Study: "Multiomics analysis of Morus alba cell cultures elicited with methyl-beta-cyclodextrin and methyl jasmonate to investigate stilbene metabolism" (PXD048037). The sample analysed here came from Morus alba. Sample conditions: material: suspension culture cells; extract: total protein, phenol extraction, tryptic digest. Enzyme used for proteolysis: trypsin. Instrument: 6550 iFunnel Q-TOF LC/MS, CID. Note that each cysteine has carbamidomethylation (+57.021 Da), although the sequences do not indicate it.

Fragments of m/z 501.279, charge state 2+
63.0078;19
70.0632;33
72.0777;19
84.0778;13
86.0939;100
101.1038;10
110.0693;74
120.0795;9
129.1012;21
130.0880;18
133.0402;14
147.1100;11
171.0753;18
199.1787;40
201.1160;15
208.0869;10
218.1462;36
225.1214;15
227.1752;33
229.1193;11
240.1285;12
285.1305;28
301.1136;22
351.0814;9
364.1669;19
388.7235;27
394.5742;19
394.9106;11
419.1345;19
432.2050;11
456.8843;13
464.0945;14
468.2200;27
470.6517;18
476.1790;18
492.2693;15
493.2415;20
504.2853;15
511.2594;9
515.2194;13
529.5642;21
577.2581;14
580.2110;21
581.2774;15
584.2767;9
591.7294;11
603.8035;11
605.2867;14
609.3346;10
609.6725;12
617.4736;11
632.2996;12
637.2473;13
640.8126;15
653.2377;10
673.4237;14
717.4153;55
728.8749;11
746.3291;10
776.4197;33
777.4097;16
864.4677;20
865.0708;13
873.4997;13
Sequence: HFGEILSAK
P(correct): 0.90
Modifications: none | Elemental formula: C46H72N12O13 | Cleavages seen: 5 of 8 | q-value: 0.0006 | Order taken from the database: G3-I5, L6-S7
Fragment assignments: imm L/I = 86.0939, imm H = 110.0693, imm F = 120.0795, y1-H2O = 129.1012, y1 = 147.1100, y2 = 218.1462, b2 = 285.1305, parent-H2O++ = 492.2693, b5 = 584.2767, y8 = 864.4677